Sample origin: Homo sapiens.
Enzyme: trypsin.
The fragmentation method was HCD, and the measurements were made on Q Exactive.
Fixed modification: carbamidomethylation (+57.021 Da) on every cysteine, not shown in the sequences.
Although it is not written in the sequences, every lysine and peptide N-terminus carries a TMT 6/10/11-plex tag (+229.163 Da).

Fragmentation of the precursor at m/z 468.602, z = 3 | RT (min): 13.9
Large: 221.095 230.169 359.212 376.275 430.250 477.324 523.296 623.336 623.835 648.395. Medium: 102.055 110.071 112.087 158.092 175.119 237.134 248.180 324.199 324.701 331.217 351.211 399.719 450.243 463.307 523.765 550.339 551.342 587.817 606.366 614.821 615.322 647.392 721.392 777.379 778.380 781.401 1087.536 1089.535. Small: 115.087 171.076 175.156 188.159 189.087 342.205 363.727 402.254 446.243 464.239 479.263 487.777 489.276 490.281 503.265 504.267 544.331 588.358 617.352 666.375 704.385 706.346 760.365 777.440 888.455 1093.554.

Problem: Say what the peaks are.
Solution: {"y1+": 376.28, "y2+": 477.32, "y3+": 606.37, "y4+": 721.39, "y6++": 487.78, "y7++": 523.30, "b1+": 359.21, "b2+": 430.25, "b4++": 342.21, "b5++": 399.72, "b6++": 464.24, "y3-H2O+": 588.36, "y6-NH3++": 479.26, "b4-NH3+": 666.38, "b5-NH3+": 781.40, "a1+": 331.22, "a2+": 402.25, "immonium E": 102.06, "immonium R-NH3": 112.09, "whole tag": 230.17}

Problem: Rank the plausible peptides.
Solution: EAPRDETK (confidence 0.99)

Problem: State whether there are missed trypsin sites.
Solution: 1; cleavage was missed after R4.

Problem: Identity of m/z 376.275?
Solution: The signal at m/z 376.275 corresponds to y1+, namely the last residue (K), charge 1+.

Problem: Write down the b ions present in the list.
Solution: b1, b2, b4, b5 and b6.

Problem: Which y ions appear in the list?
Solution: y1, y2, y3, y4, y6 and y7.